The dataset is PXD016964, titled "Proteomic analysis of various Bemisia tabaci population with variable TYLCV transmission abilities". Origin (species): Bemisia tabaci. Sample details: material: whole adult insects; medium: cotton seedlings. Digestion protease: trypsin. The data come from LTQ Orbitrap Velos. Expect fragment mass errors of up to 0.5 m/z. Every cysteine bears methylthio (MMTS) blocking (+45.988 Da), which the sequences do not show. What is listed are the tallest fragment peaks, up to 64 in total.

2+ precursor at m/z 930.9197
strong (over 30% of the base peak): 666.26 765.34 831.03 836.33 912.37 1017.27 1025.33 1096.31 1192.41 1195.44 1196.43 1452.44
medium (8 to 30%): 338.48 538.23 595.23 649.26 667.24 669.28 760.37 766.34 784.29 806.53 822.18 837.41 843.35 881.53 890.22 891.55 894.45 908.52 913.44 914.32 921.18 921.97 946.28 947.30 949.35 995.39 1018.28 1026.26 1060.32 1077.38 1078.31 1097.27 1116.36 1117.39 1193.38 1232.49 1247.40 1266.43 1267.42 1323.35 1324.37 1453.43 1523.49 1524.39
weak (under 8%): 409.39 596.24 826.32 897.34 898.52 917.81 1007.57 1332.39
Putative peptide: VTHAEMDQLAVACNGQK 99%
PTMs: only the fixed ones | Formula: C75H125N23O26S3 | Precursor error: -4.3 ppm | Matched intensity: 74% | Measured neutral mass: 1859.825 Da | Termini: one end was not made by the enzyme | Order taken from the database: C13-K17
Fragment annotation:
y(5) 595.23
y(6) 666.26
y(7) 765.34
y(8) 836.33
y(9) 949.35
y(10) 1077.38
y(11) 1192.41
y(12) 1323.35
y(13) 1452.44
y(14) 1523.49
y(15)(2+) 831.03
y(16)(2+) 881.53
b(5) 538.23
b(6) 669.28
b(7) 784.29
b(8) 912.37
b(9) 1025.33
b(10) 1096.31
b(11) 1195.44
b(12) 1266.43
y(10)-NH3 1060.32
b(9)-H2O 1007.57
precursor-H2O(2+) 921.97
y(5) 13C 596.24
y(6) 13C 667.24
y(8) 13C 837.41
b(8) 13C 913.44
b(9) 13C 1026.26
b(10) 13C 1097.27
y(11) 13C 1193.38
b(11) 13C 1196.43
b(12) 13C 1267.42
y(12) 13C 1324.37
y(13) 13C 1453.43
y(14) 13C 1524.39